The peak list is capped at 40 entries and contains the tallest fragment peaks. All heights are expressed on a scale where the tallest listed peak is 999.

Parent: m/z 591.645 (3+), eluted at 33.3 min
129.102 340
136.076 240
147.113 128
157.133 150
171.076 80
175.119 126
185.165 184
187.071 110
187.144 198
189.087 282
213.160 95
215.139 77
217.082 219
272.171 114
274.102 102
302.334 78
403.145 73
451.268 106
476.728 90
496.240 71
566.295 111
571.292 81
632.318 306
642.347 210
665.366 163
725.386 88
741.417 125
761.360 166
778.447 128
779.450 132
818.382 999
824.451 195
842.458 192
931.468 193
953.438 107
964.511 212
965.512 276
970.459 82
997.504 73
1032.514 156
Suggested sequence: VKEGDIVTIGEC[+57.0215]RPLS [90%]
Calculated mass: 1771.9138 Da
Explained intensity: 39%
Source protein: SSU ribosomal protein S17P/S11 (QR46_4117, A0A132NPI8)
Taxon: Giardia duodenalis
Precursor neutral mass: 1771.913 Da
Matched peaks: 566.295 y10^2, 632.318 y5, 642.347 b6, 741.417 b7, 761.360 y6, 818.382 y7, 824.451 b8-18, 842.458 b8, 931.468 y8, 1032.514 y9

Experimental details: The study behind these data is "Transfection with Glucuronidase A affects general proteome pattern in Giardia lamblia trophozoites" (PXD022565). Organism(s): Giardia duodenalis assemblage B. The sample: strain: WBC6; material: trophozoites; genotype: wild type (untransfected); medium: modified TYI-S-33. Digestion: trypsin. Spectra from Q Exactive HF, fragmentation method HCD.